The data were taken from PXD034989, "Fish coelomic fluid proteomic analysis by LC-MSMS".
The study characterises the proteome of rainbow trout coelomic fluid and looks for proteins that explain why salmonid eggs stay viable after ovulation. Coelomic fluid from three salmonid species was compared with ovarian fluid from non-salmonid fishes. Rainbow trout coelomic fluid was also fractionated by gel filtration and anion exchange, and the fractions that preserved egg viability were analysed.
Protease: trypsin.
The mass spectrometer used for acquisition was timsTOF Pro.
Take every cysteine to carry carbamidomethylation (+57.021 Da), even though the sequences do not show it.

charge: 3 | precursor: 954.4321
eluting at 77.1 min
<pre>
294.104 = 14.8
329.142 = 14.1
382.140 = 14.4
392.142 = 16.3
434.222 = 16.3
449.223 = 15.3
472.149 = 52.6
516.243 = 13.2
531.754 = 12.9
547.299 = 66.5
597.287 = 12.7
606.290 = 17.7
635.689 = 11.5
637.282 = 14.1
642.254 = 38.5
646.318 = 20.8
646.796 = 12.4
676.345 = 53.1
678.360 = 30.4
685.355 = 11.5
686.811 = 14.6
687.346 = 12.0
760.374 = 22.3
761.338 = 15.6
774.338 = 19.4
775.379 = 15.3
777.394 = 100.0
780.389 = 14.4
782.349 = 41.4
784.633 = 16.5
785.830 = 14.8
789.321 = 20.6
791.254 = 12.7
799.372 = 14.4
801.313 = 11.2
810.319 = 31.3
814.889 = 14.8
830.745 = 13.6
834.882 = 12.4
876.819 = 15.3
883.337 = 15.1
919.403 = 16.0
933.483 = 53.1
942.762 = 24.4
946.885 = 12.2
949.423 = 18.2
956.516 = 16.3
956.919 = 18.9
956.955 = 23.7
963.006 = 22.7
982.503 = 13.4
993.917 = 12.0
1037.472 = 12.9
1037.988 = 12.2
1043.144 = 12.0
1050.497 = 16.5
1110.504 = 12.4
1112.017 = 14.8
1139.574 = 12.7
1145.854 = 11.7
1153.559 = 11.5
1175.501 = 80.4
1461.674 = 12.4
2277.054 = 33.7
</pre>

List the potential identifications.
[Gln->pyro-Glu]-QAECLGFEKEPQYSYDGVTELCVR - 99%

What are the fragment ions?
434.222 = y3; 547.299 = y4; 676.345 = y5; 777.394 = y6; 933.483 = y8; 606.290 = y10 2+; 1461.674 = y12; 1110.504 = y18 2+; 2277.054 = y19; 472.149 = b4; 642.254 = b6; 789.321 = b7; 1175.501 = b10; 782.349 = b13 2+; 760.374 = y6-NH3; 516.243 = y9-NH3 2+; 597.287 = y10-H2O 2+; 834.882 = y14-H2O 2+; 294.104 = b3-H2O

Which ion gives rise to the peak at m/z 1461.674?
What appears at m/z 1461.674 is y12, namely the last 12 residues (YSYDGVTELCVR), charge 1+.

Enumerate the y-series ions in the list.
y3, y4, y5, y6, y8, y10, y12, y18 and y19.

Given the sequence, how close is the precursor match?
Theoretical m/z 954.4301; mass error +2.1 ppm.

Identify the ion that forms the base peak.
The annotation at m/z 777.394 is y6, which stands for the last 6 residues (TELCVR), charge 1+.